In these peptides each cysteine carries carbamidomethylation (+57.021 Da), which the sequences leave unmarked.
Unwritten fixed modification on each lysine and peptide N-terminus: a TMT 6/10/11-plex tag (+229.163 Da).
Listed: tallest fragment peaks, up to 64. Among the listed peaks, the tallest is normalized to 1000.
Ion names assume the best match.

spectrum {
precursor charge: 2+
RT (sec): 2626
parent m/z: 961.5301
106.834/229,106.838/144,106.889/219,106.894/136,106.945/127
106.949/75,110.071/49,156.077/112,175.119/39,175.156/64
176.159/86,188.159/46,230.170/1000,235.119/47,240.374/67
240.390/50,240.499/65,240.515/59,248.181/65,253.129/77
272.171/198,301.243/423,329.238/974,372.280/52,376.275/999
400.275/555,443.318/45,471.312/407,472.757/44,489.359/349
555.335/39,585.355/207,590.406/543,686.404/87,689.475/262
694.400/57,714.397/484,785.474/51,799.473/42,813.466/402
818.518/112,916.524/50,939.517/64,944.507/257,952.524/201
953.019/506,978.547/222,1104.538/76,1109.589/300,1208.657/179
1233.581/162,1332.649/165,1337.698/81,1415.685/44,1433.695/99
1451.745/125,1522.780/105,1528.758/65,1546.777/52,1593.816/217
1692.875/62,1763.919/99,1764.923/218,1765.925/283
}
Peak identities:
  376.275 y1 +K
  489.359 y2 +L
  590.406 y3 +T
  689.475 y4 +V
  818.518 y5 +E
  978.547 y6 +C
  1109.589 y7 +M
  1208.657 y8 +V
  1337.698 y9 +E
  1451.745 y10 +N
  1522.780 y11 +A
  1593.816 y12 +A
  329.238 b1 +V
  400.275 b2 +A
  471.312 b3 +A
  585.355 b4 +N
  714.397 b5 +E
  813.466 b6 +V
  944.507 b7 +M
  1104.538 b8 +C
  1233.581 b9 +E
  1332.649 b10 +V
  1433.695 b11 +T
  1546.777 b12 +L
  1415.685 b11-H2O
  1528.758 b12-H2O
  301.243 a1
  372.280 a2
  443.318 a3
  686.404 a5
  785.474 a6
  952.524 precursor-H2O++
  953.019 precursor-NH3++
  230.170 intact tag
Putative peptide: VAANEVMCEVTLK - 99%
Modifications: only the fixed ones
Molecular formula: C77[13C]8H146N18[15N]2O25S2
Precursor mass error: +2.0 ppm
Matched intensity: 77%
Cleavages seen: 12 of 12
Protein match: Molybdenum-pterin-binding protein (DQK91_11315, A0A6P1ZGM8)
Protein's organism: Oceanidesulfovibrio marinus
Observed mass: 1921.046 Da
Residues the ladder does not order: none

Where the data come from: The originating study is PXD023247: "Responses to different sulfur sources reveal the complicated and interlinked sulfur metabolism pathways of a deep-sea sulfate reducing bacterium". Biological source: Oceanidesulfovibrio marinus. Sample conditions: run type: fraction series; strain: CS1; material: cells. The proteins were cleaved with trypsin. The peptide ions were fragmented by HCD; the mass spectrometer was Q Exactive Plus.